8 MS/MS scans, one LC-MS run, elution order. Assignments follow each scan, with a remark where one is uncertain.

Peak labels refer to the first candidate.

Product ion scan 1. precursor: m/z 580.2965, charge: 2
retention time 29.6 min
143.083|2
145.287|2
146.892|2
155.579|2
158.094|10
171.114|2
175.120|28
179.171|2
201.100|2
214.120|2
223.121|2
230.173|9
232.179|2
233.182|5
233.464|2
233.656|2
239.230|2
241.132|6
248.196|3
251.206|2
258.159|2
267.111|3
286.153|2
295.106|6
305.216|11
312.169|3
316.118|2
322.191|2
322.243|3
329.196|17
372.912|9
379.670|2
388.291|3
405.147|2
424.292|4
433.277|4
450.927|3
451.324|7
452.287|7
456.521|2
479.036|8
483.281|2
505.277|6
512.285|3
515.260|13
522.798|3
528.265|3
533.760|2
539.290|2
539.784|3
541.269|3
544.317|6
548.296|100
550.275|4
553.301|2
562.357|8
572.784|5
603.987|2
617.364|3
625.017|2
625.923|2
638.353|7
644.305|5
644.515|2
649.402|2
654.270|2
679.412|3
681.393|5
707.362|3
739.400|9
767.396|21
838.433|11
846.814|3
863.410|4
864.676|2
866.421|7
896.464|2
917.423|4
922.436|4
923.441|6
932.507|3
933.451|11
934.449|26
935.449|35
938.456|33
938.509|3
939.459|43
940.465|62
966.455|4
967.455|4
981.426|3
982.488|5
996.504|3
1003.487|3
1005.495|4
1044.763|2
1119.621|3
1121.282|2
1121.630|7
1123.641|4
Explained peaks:
mz,ion
175.120,y1 +R
452.287,b1 +[TMTpro]-F
638.353,b3 +EG
767.396,b4 +E
838.433,b5 +A
158.094,y1-NH3
258.159,y2-CH4SO
329.196,y3-CH4SO
515.260,y5-CH4SO
644.305,y6-CH4SO
967.455,b6-H2O
424.292,a1
739.400,a4
548.296,parent-CH4SO²⁺
305.216,intact tag
Match: [TMTpro]-FEGEAM[Oxidation]R, 65%

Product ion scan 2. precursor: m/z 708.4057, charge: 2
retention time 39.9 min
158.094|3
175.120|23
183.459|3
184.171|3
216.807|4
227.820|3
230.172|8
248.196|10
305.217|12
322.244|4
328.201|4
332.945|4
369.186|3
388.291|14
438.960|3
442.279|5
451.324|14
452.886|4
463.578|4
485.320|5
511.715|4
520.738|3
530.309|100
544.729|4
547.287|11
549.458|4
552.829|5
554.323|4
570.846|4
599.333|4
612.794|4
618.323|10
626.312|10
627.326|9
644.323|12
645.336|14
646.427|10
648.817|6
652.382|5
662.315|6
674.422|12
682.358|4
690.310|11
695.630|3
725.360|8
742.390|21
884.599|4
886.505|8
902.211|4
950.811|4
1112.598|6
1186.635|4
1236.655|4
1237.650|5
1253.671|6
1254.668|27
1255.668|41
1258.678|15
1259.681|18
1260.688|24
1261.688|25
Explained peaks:
mz,ion
175.120,y1 +R
530.309,y6
645.336,y7 +D
742.390,y8 +P
674.422,b3 +[Acetyl]-AQK[TMTpro]
886.505,b5 +PD
158.094,y1-NH3
328.201,y3-NH3
627.326,y7-H2O
725.360,y8-NH3
646.427,a3
305.217,intact tag
Match: [Acetyl]-AQK[TMTpro]PDGGAGLR, 55%

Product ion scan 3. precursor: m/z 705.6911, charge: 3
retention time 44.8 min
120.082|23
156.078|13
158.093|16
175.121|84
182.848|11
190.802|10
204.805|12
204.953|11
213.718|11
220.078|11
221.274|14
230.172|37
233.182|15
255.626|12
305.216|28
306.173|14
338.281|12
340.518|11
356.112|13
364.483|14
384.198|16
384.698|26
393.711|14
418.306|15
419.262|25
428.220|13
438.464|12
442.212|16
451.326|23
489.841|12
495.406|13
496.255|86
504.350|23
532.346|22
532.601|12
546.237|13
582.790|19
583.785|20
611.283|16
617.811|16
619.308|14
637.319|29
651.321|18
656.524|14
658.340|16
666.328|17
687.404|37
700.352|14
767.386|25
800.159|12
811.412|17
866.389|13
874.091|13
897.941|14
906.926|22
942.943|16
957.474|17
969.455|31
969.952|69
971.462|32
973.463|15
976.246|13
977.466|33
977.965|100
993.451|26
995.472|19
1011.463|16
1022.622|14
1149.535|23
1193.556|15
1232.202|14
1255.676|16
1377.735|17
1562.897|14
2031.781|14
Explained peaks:
mz,ion
175.121,y1 +R
496.255,y4 +SSF
611.283,y5 +D
767.386,y6 +R
384.198,y6²⁺
583.785,y10²⁺
419.262,b2 +[TMTpro]-GG
532.346,b3 +I
158.093,y1-NH3
993.451,y8-NH3
1149.535,y10-NH3
504.350,a3
120.082,imm F
305.216,intact tag
Match: [TMTpro]-GGISSGGEGVQDRDSSFR, 90%
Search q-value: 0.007; Source protein: A-kinase anchor protein 8 (Akap8, Q9DBR0); Residues the ladder does not order: G1-G2, S4-E8, G9-D12, S15-F17

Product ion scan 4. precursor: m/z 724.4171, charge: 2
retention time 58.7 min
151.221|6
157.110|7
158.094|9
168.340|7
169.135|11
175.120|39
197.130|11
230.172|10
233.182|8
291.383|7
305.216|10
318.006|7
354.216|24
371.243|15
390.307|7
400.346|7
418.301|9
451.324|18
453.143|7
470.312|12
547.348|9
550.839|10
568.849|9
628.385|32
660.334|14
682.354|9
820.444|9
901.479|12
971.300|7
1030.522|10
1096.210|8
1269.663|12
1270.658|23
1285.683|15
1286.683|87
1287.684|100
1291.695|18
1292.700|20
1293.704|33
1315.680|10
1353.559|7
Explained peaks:
mz,ion
175.120,y1 +R
371.243,y3 +PV
470.312,y4 +V
628.385,y6 +GT
901.479,y9 +SGE
1030.522,y10 +E
418.301,b1 +[TMTpro]-I
547.348,b2 +E
820.444,b5 +SGE
157.110,y1-H2O
158.094,y1-NH3
354.216,y3-NH3
390.307,a1
305.216,intact tag
Match: [TMTpro]-IESGEGTVPVR, 85%
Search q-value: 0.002; Source protein: Double-stranded RNA-specific editase B2 (Adarb2, Q9JI20); Residues the ladder does not order: S3-E5, G6-T7, P9-V10

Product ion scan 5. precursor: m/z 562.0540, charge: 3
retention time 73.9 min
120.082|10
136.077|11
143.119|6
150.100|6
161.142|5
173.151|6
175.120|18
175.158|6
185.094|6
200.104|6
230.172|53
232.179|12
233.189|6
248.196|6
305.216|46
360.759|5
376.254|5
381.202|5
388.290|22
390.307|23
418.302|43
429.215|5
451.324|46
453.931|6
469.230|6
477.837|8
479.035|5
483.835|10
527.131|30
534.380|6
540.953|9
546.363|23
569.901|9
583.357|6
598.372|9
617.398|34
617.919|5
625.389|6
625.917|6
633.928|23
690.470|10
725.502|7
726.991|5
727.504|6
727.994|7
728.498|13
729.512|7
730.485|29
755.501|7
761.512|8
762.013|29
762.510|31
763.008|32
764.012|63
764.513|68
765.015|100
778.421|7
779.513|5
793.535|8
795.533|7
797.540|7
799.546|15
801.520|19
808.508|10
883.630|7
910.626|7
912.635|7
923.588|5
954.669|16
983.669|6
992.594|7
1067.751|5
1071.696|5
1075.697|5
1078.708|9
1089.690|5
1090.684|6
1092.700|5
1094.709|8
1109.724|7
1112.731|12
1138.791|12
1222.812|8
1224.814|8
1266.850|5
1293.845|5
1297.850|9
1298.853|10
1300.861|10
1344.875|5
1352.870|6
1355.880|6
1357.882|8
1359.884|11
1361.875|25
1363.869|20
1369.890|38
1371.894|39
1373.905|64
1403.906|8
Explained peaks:
mz,ion
451.324,y1 +K[TMTpro]
883.630,y2 +K[TMTpro]
954.669,y3 +A
477.837,y3²⁺
1067.751,y4 +I
534.380,y4²⁺
1138.791,y5 +A
569.901,y5²⁺
1266.850,y6 +Q
633.928,y6²⁺
418.302,b1 +[TMTpro]-I
546.363,b2 +Q
617.398,b3 +A
730.485,b4 +I
801.520,b5 +A
390.307,a1
305.216,intact tag
Match: [TMTpro]-IQAIAK[TMTpro]K[TMTpro], 99%
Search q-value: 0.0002; Source protein: D-beta-hydroxybutyrate dehydrogenase, mitochondrial (Bdh1, Q80XN0); Residues the ladder does not order: none

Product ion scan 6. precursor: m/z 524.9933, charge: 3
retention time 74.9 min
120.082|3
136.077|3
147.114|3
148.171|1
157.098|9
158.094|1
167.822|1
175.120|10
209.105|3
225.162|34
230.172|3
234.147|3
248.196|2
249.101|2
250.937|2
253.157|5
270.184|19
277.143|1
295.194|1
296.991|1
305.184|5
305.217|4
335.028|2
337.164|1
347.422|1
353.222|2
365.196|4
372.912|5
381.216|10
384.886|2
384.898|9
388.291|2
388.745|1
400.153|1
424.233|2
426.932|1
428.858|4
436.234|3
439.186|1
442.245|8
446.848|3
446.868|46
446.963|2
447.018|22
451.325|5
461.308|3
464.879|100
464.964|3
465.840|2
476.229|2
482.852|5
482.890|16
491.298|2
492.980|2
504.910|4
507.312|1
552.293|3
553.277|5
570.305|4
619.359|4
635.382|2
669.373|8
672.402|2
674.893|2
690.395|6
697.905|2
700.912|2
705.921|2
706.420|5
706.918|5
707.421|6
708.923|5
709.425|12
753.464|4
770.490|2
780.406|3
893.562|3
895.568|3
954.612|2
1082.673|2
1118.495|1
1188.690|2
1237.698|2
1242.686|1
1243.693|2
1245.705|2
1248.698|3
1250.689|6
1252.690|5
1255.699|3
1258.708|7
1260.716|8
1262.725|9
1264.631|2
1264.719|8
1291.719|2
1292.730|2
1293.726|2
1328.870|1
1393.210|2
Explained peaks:
mz,ion
175.120,y1 +R
770.490,y3 +YK[TMTpro]
954.612,y5 +AI
1082.673,y6 +Q
491.298,b1 +[TMTpro]-W
619.359,b2 +Q
690.395,b3 +A
158.094,y1-NH3
753.464,y3-NH3
136.077,imm Y
305.217,intact tag
Match: [TMTpro]-WQAIYK[TMTpro]R, 90%
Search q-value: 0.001; Source protein: Calpain small subunit 1 (Capns1, O88456); Residues the ladder does not order: Y5-K6

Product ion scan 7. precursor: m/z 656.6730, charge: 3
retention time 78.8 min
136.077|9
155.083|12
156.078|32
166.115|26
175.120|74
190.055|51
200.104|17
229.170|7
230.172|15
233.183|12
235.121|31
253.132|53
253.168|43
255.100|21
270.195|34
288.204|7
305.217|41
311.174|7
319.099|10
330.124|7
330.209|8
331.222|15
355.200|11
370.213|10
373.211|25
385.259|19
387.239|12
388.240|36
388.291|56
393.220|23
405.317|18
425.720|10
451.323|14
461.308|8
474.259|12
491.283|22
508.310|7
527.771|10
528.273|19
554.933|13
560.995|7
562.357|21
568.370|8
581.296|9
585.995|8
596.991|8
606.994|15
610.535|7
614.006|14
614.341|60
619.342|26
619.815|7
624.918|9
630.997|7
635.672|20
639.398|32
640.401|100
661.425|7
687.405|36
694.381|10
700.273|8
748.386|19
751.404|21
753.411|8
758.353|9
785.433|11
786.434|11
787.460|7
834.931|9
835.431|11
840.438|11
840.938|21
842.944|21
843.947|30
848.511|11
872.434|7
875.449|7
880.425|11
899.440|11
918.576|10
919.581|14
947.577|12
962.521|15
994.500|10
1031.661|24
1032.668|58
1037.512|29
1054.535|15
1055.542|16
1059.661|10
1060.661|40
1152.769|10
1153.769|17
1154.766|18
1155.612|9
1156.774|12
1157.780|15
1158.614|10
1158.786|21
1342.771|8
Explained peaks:
mz,ion
175.120,y1 +R
331.222,y2 +R
166.115,y2²⁺
190.055,b1 +[Acetyl]-M[Oxidation]
319.099,b2 +E
751.404,b3 +K[TMTpro]
785.433,y6-CH4SO
1054.535,y9-CH4SO
255.100,b2-CH4SO
687.405,b3-CH4SO
305.217,intact tag
1055.542,y9-CH4SO 13C
Match: [Acetyl]-M[Oxidation]EK[TMTpro]VPGDM[Oxidation]EIERR, 90%
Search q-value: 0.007; Source protein: Cytoglobin (Cygb, Q9CX80); Residues the ladder does not order: V4-E11

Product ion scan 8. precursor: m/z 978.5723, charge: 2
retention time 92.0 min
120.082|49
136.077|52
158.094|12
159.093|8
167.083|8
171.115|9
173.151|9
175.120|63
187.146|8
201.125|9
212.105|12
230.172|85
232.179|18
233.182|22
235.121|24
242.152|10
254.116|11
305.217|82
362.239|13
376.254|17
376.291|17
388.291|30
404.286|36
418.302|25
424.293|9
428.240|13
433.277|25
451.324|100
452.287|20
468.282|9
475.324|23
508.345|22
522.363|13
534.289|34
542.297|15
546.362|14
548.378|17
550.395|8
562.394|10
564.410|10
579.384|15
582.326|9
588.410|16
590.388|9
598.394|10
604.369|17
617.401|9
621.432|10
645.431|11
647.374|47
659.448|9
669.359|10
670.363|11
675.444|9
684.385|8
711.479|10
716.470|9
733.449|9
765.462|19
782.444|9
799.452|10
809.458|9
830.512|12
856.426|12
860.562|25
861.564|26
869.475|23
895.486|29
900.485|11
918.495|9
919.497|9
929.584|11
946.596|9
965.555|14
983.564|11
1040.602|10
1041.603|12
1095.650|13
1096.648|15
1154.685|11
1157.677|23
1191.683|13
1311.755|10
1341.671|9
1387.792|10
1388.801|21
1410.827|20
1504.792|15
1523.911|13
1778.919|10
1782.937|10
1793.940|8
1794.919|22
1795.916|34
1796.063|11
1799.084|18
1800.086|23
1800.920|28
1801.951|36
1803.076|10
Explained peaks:
mz,ion
451.324,y1 +K[TMTpro]
522.363,y2 +A
579.384,y3 +G
765.462,y4 +W
362.239,b1 +[TMTpro]-G
475.324,b2 +L
588.410,b3 +L
659.448,b4 +A
716.470,b5 +G
830.512,b6 +N
929.584,b7 +V
1191.683,b9 +FD
120.082,imm F
159.093,imm W
305.217,intact tag
Match: [TMTpro]-GLLAGNVFDWGAK[TMTpro], 99%
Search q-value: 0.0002; Source protein: 4'-phosphopantetheine phosphatase (Pank4, Q80YV4); Residues the ladder does not order: F8-D9

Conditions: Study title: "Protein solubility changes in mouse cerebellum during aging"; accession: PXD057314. This one is from Mus musculus. Sample details: run type: fraction series; material: cerebellum; fraction: 42. enzyme=trypsin. MS/MS on Orbitrap Exploris 480, fragmentation by HCD.